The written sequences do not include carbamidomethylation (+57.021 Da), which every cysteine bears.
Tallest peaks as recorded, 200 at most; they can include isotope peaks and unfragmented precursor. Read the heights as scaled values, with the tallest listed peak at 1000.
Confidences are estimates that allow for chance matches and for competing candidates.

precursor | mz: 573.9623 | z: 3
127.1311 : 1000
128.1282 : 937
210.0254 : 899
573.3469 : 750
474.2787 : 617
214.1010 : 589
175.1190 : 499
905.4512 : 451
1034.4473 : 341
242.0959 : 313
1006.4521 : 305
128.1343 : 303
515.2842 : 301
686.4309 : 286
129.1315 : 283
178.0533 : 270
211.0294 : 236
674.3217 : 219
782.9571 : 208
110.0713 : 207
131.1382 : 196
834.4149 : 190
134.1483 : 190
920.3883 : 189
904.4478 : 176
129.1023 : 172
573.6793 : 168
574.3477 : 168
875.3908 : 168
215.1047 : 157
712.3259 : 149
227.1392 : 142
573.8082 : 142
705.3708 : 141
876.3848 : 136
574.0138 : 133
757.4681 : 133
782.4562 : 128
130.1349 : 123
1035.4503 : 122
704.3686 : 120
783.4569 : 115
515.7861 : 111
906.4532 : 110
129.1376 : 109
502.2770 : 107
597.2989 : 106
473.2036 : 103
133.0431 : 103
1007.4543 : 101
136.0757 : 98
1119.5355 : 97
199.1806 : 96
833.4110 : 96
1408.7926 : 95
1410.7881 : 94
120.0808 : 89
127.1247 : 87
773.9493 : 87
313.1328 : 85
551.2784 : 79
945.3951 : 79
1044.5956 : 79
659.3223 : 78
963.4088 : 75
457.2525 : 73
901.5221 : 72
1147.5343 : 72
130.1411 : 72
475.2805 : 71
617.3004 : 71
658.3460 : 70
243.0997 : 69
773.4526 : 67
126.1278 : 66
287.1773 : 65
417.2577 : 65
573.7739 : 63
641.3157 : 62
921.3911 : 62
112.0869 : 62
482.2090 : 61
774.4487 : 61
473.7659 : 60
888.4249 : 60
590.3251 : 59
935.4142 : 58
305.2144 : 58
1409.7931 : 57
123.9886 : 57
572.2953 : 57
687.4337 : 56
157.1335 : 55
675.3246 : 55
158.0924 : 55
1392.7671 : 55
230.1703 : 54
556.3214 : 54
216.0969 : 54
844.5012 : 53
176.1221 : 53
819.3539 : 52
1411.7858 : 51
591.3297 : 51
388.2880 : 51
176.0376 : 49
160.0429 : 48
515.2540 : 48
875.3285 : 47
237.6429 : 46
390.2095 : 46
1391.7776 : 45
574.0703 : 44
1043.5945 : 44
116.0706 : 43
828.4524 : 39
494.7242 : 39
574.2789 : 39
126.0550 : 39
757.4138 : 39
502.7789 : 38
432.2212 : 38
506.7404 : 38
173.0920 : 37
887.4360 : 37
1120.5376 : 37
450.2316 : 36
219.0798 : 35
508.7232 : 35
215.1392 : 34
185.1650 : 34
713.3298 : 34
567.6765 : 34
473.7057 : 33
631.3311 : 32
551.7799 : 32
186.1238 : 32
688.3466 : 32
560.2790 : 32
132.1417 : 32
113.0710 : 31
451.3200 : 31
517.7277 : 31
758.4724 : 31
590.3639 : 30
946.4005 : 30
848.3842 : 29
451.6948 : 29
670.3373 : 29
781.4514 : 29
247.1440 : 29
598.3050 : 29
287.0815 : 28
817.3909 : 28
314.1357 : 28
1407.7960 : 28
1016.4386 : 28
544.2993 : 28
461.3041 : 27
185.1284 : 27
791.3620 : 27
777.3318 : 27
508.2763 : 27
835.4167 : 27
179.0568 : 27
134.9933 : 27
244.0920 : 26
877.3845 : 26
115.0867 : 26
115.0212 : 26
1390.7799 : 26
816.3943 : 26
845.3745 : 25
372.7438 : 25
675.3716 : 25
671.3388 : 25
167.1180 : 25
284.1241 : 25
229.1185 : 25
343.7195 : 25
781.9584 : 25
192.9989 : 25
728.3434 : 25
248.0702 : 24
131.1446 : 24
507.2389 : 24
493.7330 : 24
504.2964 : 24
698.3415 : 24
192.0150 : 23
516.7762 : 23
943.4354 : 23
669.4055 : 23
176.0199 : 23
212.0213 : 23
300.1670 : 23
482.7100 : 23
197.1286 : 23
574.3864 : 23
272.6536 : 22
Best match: GGPRGFSCGSAIVGGGKR
Confidence: very high
Modified residues: only the fixed ones; Molecular formula: C71H118N26O22S; Monoisotopic mass: 1718.8635 Da; Precursor error: +0.9 ppm; Bonds covered: 10 of 17; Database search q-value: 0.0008; Order not shown by the fragments: G1-F6, G15-K17
Matched peaks:
- y5, 474.28
- y1, 175.12
- b11, 1034.45
- a11, 1006.45
- y7, 686.43
- y8, 757.47
- b11 iso1, 1035.45
- b10-H2O^2+, 473.20
- Imm-C(cam), 133.04
- a11 iso1, 1007.45
- a12, 1119.54
- Imm-F, 120.08
- b10-H2O, 945.40
- b7, 659.32
- b10, 963.41
- y5-NH3, 457.25
- y10, 901.52
- b12, 1147.53
- y5 iso1, 475.28
- y6^2+, 287.18
- y4, 417.26
- b7-H2O, 641.32
- Imm-R-NH3, 112.09
- b10^2+, 482.21
- a10, 935.41
- b6, 572.30
- y7 iso1, 687.43
- y1-NH3, 158.09
- y6-NH3, 556.32
- internal-GSA, 216.10
- y9, 844.50
- y1 iso1, 176.12
- b8, 819.35
- y5^2+, 237.64
- a12 iso1, 1120.54
- b11-H2O^2+, 508.72
- b10-H2O^2+ iso1, 473.71
- a7, 631.33
- b11^2+, 517.73
- y8 iso1, 758.47
- b10-H2O iso1, 946.40
- b11-H2O, 1016.44
- a6, 544.30
- a8, 791.36
- y7^2+, 343.72
- y7-NH3, 669.41
- internal-GGGK, 300.17
- b10^2+ iso1, 482.71

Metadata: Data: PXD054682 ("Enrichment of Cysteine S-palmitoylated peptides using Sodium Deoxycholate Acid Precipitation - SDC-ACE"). The study covers Acyrthosiphon pisum and Mus musculus. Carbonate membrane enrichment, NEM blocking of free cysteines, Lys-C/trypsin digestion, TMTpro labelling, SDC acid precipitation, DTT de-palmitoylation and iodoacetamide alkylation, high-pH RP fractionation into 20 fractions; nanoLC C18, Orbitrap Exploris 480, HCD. Cleaved with trypsin. Fragmentation | HCD.